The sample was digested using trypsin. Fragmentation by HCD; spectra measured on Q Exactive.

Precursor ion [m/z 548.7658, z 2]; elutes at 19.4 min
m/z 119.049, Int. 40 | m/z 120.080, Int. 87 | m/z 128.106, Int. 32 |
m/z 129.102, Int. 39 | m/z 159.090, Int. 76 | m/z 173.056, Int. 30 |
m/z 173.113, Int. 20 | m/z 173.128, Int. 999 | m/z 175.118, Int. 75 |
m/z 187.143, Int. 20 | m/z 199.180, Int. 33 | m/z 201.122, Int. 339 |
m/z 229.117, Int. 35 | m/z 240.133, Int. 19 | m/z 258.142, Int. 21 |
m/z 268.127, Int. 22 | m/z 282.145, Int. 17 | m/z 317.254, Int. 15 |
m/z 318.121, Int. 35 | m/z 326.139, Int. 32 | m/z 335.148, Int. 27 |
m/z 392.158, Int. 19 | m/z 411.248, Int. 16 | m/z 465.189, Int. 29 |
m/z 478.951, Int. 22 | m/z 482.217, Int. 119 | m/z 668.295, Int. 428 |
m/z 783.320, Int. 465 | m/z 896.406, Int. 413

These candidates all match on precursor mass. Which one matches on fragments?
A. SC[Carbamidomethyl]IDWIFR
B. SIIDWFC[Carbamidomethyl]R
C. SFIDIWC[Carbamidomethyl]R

Pick B, SIIDWFC[Carbamidomethyl]R. Ion matches (b and y): 1 for A, 7 for B and 2 for C.

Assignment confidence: near certain, 99%
Fragment assignments:
173.128  a(2)
783.320  y(5)
668.295  y(4)
896.406  y(6)
201.122  b(2)
482.217  y(3)
120.080  imm F
159.090  imm W
175.118  y(1)
318.121  y(2)-NH3
229.117  internal-ID
326.139  y(4)-NH3 2+
465.189  y(3)-NH3
335.148  y(2)